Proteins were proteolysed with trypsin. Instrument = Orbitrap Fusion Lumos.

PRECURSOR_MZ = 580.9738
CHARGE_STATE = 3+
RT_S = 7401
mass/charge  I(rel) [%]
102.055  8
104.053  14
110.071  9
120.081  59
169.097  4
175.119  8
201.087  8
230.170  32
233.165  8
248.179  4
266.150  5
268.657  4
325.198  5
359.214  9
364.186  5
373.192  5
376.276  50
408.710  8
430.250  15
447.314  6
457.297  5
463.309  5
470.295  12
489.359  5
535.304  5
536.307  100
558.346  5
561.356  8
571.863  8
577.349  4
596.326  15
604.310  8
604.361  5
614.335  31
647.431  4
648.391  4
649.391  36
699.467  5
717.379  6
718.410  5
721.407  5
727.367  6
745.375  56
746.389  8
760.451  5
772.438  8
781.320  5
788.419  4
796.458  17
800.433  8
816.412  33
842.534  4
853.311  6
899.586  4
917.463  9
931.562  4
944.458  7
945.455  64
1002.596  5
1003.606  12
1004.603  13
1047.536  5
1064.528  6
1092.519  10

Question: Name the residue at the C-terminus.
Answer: Lysine, i.e. K.

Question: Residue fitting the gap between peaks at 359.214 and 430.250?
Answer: The observed gap, 71.036, agrees with the residue mass of alanine (A), 71.037.

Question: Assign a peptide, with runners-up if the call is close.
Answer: [TMT6plex]-EAPSMAEFLC[Carbamidomethyl]K[TMT6plex] [99%]

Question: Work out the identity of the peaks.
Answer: 102.055 = imm(E); 104.053 = imm(M); 120.081 = imm(F); 169.097 = internal AP; 201.087 = internal AE; 230.170 = tag ion; 268.657 = y2++; 325.198 = y3++; 359.214 = b1; 376.276 = y1; 430.250 = b2; 536.307 = y2; 596.326 = b4-H2O; 614.335 = b4; 649.391 = y3; 717.379 = a5; 727.367 = b5-H2O; 745.375 = b5; 788.419 = a6; 796.458 = y4; 816.412 = b6; 917.463 = a7; 945.455 = b7; 1064.528 = a8; 1092.519 = b8